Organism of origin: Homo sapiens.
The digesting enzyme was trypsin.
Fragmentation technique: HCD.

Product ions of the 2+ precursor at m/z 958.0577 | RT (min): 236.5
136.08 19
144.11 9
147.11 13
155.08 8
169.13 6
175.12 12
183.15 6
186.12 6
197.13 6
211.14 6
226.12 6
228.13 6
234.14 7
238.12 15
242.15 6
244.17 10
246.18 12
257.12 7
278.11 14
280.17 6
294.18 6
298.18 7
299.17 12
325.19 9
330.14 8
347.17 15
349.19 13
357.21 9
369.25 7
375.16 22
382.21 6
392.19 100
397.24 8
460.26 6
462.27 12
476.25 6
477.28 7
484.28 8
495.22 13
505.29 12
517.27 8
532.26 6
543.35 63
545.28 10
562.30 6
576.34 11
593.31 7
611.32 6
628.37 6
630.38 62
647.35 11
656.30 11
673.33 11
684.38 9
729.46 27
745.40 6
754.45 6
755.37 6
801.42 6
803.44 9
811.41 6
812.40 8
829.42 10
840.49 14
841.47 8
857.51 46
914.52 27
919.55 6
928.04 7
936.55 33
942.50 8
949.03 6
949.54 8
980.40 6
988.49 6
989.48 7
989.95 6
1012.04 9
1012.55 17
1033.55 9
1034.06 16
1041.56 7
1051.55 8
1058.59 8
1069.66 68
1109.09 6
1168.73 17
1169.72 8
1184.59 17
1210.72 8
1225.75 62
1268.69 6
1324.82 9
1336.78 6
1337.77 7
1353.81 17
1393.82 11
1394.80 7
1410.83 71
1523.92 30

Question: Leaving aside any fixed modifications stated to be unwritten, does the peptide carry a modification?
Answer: Yes. To be listed: carbamylation on the N-terminus.

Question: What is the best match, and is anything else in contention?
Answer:
- (+43.01)-YGKLGQGVLVQVSPSLVK, 0.95
- YGK(+43.01)LGQGVLVQVSPSLVK, 0.05

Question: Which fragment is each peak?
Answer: {"392.19": "b3", "1410.83": "y14", "1069.66": "y10", "543.35": "y5", "1225.75": "y12", "630.38": "y6", "857.51": "y8", "1523.92": "y15", "729.46": "y7", "375.16": "b3-NH3", "136.08": "imm. Y", "1353.81": "y13", "1168.73": "y11", "840.49": "y8-NH3", "147.11": "y1", "246.18": "y2", "299.17": "internal-LGQ", "673.33": "b6-NH3", "1393.82": "y14-NH3", "545.28": "b5-NH3", "829.42": "b8-NH3", "949.54": "precursor-NH3^2+", "942.50": "b9-NH3", "397.24": "internal-PSLV", "298.18": "internal-PSL", "369.25": "internal-GVLV", "1041.56": "b10-NH3", "1336.78": "y13-NH3", "228.13": "internal-VQ", "186.12": "internal-GK", "280.17": "internal-PSL-H2O", "1268.69": "b12-NH3", "562.30": "b5"}

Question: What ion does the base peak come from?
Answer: m/z 392.19 is assigned as b3, that is, the first 3 residues (YGK), charge 1+.